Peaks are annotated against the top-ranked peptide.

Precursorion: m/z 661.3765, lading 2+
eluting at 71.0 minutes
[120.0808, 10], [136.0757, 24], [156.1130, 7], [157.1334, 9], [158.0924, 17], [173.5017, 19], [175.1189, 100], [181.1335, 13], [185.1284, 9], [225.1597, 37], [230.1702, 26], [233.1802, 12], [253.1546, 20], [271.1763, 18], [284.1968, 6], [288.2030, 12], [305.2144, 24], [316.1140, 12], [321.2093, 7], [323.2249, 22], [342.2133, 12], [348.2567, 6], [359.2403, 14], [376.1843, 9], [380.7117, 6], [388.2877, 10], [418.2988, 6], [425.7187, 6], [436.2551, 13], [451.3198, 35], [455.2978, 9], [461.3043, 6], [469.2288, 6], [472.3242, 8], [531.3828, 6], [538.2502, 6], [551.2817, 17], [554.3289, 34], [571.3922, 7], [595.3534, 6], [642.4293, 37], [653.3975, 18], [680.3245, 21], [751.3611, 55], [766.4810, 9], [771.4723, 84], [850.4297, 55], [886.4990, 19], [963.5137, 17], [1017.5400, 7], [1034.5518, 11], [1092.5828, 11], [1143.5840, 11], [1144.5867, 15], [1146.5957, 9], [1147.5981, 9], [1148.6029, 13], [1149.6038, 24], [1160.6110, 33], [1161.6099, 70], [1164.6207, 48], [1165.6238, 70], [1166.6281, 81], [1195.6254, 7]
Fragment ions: {"y1": 175.12, "y7": 771.47, "b5": 850.43, "b4": 751.36, "y6": 642.43, "whole tag": 305.21, "b3": 680.32, "y8": 886.50, "y2-NH3": 271.18, "y1-NH3": 158.09, "b6": 963.51, "b2": 551.28, "y3": 359.24, "b1": 436.26, "y2": 288.20, "y3-NH3": 342.21, "internal DEA": 316.11, "b7": 1034.55, "y4-NH3": 455.30, "y4": 472.32, "y5": 571.39, "internal AVL": 284.20}
Best match: [TMTpro]-MDEAVLALR
Posterior probability: 99%
PTMs: a TMTpro tag on the N-terminus | Formula: C51[13C]7H101N13[15N]2O17S | Monoisotopic mass: 1320.7396 Da | Precursor error: -0.9 ppm | Backbone bonds with an ion: 8 of 8 | Stretches of unproven order: none

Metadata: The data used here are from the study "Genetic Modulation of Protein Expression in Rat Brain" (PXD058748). The sample material stems from Rattus norvegicus. Conditions of this sample: material: whole brain. Peptides were produced with trypsin as the protease. Instrument: Orbitrap Fusion, HCD.